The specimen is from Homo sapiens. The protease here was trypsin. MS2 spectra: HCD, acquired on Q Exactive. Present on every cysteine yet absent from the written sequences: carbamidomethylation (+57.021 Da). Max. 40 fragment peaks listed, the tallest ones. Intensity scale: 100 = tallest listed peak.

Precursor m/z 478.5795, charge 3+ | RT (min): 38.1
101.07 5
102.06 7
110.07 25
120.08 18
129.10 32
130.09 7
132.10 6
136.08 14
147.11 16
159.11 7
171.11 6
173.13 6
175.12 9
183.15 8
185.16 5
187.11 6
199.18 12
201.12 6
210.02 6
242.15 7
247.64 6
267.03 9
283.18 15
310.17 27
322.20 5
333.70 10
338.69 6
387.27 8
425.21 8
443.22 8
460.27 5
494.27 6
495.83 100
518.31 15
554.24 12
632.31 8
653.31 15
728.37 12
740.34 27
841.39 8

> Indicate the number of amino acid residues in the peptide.
Peptide length = 12 residues.

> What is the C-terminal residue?
K, lysine.

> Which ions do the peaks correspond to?
147.11: y(1), 310.17: y(2), 554.24: y(4), 653.31: y(5), 740.34: y(6), 841.39: y(7), 494.27: b(4), 247.64: b(4)++, 129.10: y(1)-H2O, 130.09: y(1)-NH3, 338.69: b(6)-H2O++, 102.06: E immonium, 110.07: H immonium, 136.08: Y immonium

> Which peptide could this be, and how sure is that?
HKLDVTSVEDYK, 0.99

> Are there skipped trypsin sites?
Cleavage did not occur after K2; the total is 1.

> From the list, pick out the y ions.
y1, y2, y4, y5, y6 and y7.

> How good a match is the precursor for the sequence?
The calculated m/z comes out at 478.5805, for an error of -2.2 ppm.

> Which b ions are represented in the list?
b4.